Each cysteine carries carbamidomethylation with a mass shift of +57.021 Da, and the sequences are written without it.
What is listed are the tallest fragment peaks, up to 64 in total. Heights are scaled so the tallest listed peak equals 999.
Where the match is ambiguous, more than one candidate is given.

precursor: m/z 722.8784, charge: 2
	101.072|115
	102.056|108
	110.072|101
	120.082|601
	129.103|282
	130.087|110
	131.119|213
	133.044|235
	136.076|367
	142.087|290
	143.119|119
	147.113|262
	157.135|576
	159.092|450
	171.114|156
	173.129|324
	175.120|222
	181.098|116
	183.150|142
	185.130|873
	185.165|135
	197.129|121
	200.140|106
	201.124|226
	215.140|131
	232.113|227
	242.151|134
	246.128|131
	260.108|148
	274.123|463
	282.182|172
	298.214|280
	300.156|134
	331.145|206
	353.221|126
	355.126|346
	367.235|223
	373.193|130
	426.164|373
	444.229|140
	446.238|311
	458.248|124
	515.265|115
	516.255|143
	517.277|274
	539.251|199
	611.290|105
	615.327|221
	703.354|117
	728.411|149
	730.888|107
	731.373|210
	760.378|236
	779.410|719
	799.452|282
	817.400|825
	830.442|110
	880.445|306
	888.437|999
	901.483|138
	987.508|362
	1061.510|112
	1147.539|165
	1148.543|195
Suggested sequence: AILCVAGGWAGGNAK
Confidence: 99%
Error: +9.0 ppm
Matched intensity: 46%
Cleavages seen: 10 of 14
Protein: Dihydropteridine reductase (QDPR, P09417)
Protein's organism: Homo sapiens
Observed mass: 1443.742 Da
Stretches of unproven order: A1-I2, G11-A14
Fragment ions: y1-H2O+ at 129.103, y1-NH3+ at 130.087, C(cam) immonium at 133.044, y1+ at 147.113, a2+ at 157.135, W immonium at 159.092, b2+ at 185.130, y2-H2O+ at 200.140, y2-NH3+ at 201.124, b3+ at 298.214, internal CVA at 331.145, internal LCV at 373.193, internal LCVA at 444.229, y5+ at 446.238, b4+ at 458.248, y6+ at 517.277, y7+ at 703.354, y8+ at 760.378, y9+ at 817.400, y10+ at 888.437, y11+ at 987.508, y12+ at 1147.539, y12+ isotope at 1148.543

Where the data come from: Material from Homo sapiens was analysed. Sample conditions: method: Q Exactive, LC-MS/MS. Precursors were fragmented using HCD.